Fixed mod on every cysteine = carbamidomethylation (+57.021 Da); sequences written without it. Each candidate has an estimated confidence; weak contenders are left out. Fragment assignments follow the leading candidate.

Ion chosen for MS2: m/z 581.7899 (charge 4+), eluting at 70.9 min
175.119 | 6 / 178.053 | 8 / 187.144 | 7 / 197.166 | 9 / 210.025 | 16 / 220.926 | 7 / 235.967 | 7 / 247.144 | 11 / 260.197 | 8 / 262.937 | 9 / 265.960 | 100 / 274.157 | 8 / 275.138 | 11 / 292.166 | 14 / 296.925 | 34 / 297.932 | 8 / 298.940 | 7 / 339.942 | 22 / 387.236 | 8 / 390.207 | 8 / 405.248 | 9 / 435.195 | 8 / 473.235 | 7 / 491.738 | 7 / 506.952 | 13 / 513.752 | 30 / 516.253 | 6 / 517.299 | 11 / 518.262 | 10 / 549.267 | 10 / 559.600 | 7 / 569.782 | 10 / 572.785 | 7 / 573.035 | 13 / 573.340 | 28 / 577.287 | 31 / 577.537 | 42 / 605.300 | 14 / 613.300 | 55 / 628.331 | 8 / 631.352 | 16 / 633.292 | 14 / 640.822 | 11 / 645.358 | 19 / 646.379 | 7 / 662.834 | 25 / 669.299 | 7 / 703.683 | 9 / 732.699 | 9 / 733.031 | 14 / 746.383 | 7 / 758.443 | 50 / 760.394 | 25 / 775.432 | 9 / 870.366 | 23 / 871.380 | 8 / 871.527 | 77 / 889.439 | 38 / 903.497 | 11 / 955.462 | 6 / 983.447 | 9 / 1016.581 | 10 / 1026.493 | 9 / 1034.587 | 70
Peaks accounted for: y1 +R = 175.12, y3 +QS = 390.21, y4 +Q = 518.26, y5 +L = 631.35, y6 +E = 760.39, y7 +E = 889.44, y8 +H = 1026.49, y8++ = 513.75, y9++ +A = 549.27, y11++ +GA = 613.30, y12++ +V = 662.83, y19+++ = 703.68, y20+++ +S = 732.70, b6-NH3 = 669.30, b8-NH3 = 870.37, b8-H2O++ = 435.20, b9-NH3 = 983.45, b9-H2O++ = 491.74, b11-H2O++ = 569.78, b12-H2O++ = 605.30, b13-H2O++ = 640.82, precursor-H2O++++ = 577.29, precursor-NH3++++ = 577.54, y20+++ isotope = 733.03
Best candidate: QSAERNSNLVGAAHEELQQSR, confident, 99%
Mods: none
Formula: C93H154N34O36
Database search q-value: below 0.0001
Neutral mass: 2323.130 Da
Probably mixed in: KYLLQEQLK (2+), giving y2 = 260.20, b2 = 292.17, b3 = 405.25, y4 = 517.30, y5 = 645.36, y6 = 758.44, b6 = 775.43, y7 = 871.53, b7 = 903.50, b8 = 1016.58, y8 = 1034.59

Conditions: The study's record names Homo sapiens and Mus musculus. Protein cleavage by trypsin. Instrument | Q Exactive.